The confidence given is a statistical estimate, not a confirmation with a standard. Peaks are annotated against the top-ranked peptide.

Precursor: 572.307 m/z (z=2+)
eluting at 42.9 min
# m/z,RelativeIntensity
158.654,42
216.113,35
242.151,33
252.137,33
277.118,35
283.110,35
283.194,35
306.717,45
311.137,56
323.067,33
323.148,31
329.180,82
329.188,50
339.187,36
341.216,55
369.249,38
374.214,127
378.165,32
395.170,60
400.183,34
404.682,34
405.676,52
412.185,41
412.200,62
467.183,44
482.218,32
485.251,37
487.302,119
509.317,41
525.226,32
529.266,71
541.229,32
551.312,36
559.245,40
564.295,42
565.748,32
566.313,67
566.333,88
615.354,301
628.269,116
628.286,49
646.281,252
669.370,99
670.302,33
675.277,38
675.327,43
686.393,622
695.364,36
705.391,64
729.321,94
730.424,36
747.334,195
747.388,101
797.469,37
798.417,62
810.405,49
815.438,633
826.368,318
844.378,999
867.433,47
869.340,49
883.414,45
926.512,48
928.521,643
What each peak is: {"374.214": "y3 +QAR", "487.302": "y4 +I", "615.354": "y5 +Q", "686.393": "y6 +A", "815.438": "y7 +E", "928.521": "y8 +L", "329.180": "b3 +SQL", "529.266": "b5 +EA", "669.370": "y6-NH3", "798.417": "y7-NH3", "242.151": "int(QL)"}
Rank 1: SQLEAQIQAR, almost certain
Intensity explained: 41%
Cleavages seen: 6 of 9
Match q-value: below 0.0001
Taxon: Schizosaccharomyces pombe
Stretches of unproven order: S1-Q2, Q8-R10

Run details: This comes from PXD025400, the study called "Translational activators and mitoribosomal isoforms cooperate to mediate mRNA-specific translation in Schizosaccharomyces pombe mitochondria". The sample analysed here came from Schizosaccharomyces pombe 927. Conditions of this sample: material: mitochondria; extract: anti-cMyc immunoprecipitate. Enzyme used for proteolysis: trypsin. Acquisition was done on timsTOF Pro.